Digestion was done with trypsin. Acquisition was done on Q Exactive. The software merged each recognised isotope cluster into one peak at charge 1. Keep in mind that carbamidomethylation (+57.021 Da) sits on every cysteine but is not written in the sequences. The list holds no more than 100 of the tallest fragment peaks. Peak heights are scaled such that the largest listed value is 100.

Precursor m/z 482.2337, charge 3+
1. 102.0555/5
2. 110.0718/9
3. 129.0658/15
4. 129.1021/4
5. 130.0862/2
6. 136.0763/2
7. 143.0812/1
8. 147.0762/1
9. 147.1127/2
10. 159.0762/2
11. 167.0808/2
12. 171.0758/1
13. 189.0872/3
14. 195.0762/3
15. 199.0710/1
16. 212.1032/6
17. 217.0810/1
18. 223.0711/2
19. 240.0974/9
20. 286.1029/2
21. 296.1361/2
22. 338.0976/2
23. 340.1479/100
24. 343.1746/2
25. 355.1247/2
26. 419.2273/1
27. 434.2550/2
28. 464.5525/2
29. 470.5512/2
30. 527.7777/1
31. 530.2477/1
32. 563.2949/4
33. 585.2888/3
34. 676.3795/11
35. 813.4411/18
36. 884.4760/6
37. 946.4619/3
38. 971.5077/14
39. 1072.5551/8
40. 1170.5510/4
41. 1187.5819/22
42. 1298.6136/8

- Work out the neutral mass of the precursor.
  Neutral mass = 3 × (m/z − 1.00728) = 1443.679 Da.

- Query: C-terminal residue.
  K (lysine).

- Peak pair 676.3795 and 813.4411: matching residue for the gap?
  The residue mass of histidine (H) is 137.0589, which matches the gap of 137.0616.

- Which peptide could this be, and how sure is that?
  EQDTSAHLERMK
Certainty: high

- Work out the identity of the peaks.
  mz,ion
147.1127,y1
434.2550,y3
563.2949,y4
676.3795,y5
813.4411,y6
884.4760,y7
971.5077,y8
1072.5551,y9
1187.5819,y10
129.1021,y1-H2O
130.0862,y1-NH3
527.7777,y9-H2O^2+
1170.5510,y10-NH3
585.2888,y10-H2O^2+
1298.6136,y11-NH3
240.0974,b2-H2O
355.1247,b3-H2O
102.0555,a1
159.0762,internal-SA
171.0758,internal-TS-H2O
189.0872,internal-TS
199.0710,internal-DT-H2O
217.0810,internal-DT
296.1361,internal-SAH
110.0718,immonium H